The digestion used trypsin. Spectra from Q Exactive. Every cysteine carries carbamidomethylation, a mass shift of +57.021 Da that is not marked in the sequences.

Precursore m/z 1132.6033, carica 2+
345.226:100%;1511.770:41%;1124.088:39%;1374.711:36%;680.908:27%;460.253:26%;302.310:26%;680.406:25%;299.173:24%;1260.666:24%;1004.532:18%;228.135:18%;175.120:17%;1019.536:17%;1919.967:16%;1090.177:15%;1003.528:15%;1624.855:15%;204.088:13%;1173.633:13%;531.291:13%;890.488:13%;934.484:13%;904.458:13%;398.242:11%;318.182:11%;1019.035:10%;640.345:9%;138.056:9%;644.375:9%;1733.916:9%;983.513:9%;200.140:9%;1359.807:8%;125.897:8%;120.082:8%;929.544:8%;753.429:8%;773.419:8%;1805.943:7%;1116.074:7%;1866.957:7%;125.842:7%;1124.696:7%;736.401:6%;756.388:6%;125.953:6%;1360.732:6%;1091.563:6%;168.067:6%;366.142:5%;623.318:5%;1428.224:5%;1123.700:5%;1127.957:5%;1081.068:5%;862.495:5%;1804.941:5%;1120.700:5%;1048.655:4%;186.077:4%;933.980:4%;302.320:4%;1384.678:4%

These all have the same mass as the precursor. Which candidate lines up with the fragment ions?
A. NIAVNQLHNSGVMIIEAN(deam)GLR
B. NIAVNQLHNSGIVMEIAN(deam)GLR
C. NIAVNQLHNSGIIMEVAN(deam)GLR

B fits best.

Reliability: 99%
Annotated peaks:
- y1, 175.120
- a2, 200.140
- b2, 228.135
- b3, 299.173
- y3, 345.226
- b4, 398.242
- y4, 460.253
- y5, 531.291
- b6-NH3, 623.318
- b6, 640.345
- y6, 644.375
- b7-NH3, 736.401
- b7, 753.429
- y14++, 756.388
- y7, 773.419
- a8, 862.495
- b8, 890.488
- y8, 904.458
- y17++, 933.980
- y18++, 983.513
- y9, 1003.528
- b9, 1004.532
- y19++, 1019.035
- y19++ 13C, 1019.536
- b10, 1091.563
- prec-NH3++, 1124.088
- y11, 1173.633
- y12, 1260.666
- b13, 1360.732
- y13, 1374.711
- y14, 1511.770
- y15, 1624.855
- b16, 1733.916
- b17, 1804.941
- b17 13C, 1805.943
- y17, 1866.957
- b18, 1919.967